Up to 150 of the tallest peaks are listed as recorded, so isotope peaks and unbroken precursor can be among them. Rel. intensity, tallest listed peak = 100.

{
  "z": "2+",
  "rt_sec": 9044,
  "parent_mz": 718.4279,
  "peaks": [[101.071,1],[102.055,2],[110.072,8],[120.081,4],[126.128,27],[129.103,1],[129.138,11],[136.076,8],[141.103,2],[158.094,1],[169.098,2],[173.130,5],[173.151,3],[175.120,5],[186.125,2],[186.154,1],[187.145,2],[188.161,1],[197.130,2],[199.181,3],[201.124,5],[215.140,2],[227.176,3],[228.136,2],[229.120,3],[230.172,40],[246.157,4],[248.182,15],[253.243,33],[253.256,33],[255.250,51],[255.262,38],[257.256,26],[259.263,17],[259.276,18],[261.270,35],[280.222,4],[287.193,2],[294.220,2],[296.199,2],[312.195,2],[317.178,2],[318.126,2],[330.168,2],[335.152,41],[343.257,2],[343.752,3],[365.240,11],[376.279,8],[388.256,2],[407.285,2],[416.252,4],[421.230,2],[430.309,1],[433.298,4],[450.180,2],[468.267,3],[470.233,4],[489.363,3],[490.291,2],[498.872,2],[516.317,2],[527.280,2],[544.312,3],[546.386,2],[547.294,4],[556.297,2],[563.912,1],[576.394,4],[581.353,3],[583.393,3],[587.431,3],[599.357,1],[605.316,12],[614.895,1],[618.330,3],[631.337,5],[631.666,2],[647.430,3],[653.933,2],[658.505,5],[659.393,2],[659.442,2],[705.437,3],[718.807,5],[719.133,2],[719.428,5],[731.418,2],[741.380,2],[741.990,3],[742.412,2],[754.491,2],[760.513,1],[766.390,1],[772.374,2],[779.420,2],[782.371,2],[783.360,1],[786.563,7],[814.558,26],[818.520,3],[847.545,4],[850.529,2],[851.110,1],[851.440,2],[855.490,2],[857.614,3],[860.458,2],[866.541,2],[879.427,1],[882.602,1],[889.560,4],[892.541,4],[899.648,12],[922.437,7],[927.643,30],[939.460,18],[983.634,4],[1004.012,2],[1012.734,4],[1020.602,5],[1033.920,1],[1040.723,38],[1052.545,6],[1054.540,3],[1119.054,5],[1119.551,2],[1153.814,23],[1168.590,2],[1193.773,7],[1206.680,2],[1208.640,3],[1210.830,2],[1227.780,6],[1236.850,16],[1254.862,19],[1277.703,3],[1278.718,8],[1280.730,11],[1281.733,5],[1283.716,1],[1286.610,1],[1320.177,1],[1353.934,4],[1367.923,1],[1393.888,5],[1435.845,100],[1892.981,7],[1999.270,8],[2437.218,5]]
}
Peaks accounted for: y1 = 376.279 | y2 = 489.363 | y3 = 576.394 | y4 = 705.437 | y5 = 818.520 | y6 = 889.560 | y7 = 1020.602 | b1 = 416.252 | b2 = 547.294 | b3 = 618.330 | b4 = 731.418 | b5 = 860.458 | a1 = 388.256 | p = 1435.845 | imm(E) = 102.055 | cleaved tag = 230.172 | tag reporter = 126.128 | tag reporter = 129.138
ID: (+229.16)-WMALESLK(+229.16) 0.90
Modifications: a TMT 6/10/11-plex tag on the N-terminus and a TMT 6/10/11-plex tag on K8 | Chemical formula: C61[13C]8H112N12[15N]2O16S | Theoretical neutral mass: 1434.8311 Da | Bond coverage: 7 of 7 | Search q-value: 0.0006 | Precursor neutral mass: 1434.841 Da | Stretches of unproven order: none

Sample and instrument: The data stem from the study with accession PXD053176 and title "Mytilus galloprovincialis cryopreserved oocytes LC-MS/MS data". This one is from Mytilus galloprovincialis. Sample conditions: material: oocytes; multiplexed conditions: seawater control, DMSO 1.5 M, ethylene glycol 1.5 M, each cryoprotectant with flash freezing or monitored slow freezing; fraction: 8. Enzyme: trypsin. The instrument in this experiment was LTQ Orbitrap Elite.